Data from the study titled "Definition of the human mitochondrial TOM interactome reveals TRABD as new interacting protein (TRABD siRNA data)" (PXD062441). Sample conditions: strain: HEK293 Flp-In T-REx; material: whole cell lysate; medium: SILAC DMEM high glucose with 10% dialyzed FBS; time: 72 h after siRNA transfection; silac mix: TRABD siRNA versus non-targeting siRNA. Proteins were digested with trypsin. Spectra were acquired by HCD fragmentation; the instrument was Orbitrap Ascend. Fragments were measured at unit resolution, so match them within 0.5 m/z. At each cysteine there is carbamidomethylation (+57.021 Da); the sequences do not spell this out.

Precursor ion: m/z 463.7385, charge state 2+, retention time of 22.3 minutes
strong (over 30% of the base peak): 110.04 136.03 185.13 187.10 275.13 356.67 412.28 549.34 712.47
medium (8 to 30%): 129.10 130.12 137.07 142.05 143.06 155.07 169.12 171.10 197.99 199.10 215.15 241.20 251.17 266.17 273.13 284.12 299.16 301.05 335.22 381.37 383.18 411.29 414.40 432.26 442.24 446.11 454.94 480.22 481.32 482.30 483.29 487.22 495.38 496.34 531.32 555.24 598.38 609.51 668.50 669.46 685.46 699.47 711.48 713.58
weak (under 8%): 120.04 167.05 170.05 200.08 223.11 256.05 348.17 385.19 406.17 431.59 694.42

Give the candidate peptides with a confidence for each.
  DVYHLNR(+10) [high]

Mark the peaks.
* 185.13 = y1
* 299.16 = y2
* 412.28 = y3
* 549.34 = y4
* 275.13 = y4++
* 712.47 = y5
* 356.67 = y5++
* 406.17 = y6++
* 215.15 = b2
* 167.05 = y1-H2O
* 694.42 = y5-H2O
* 187.10 = a2
* 454.94 = precursor-H2O++
* 110.04 = Imm-H
* 136.03 = Imm-Y
* 713.58 = y5 M+1